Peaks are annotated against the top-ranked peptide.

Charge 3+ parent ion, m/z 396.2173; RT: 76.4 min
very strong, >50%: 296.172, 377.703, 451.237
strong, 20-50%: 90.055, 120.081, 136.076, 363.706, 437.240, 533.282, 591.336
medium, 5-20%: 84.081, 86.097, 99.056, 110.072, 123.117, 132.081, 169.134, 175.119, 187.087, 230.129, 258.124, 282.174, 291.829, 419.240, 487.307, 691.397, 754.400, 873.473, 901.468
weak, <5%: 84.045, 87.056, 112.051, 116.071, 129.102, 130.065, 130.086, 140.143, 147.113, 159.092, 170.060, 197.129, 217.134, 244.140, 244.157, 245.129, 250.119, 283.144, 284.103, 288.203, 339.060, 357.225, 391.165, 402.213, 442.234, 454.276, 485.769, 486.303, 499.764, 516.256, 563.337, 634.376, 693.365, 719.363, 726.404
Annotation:
y1 90.055
b2 244.140
b3 357.225
b4 454.276
b5 591.336
b5++ 296.172
b6 754.400
b6++ 377.703
b7 901.468
b7++ 451.237
b8++ 499.764
b7-H2O++ 442.234
a5 563.337
a6 726.404
a7 873.473
PV-CO internal 169.134
PV internal 197.129
FP-CO internal 217.134
FP internal 245.129
imm L/I 86.097
imm H 110.072
imm F 120.081
imm Y 136.076
Best hit: SRLPHYFPVA (0.99)
Mods: none
Chemical formula: C57H83N15O13
Mass error: +0.5 ppm
Explained intensity: 60%
Bond coverage: 8 of 9
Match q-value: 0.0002

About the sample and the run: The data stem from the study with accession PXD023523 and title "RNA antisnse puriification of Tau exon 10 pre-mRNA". In terms of species, the sample is from Homo sapiens. Sample details: strain: SH-SY5Y; material: cells; genotype: stably expressing Tau minigene; treatment: Tau minigene pre-mRNA probe pull-down; extract: RNA antisense purification after UV crosslinking. Enzyme: trypsin. The instrument in this experiment was Q Exactive HF; ions were fragmented by HCD.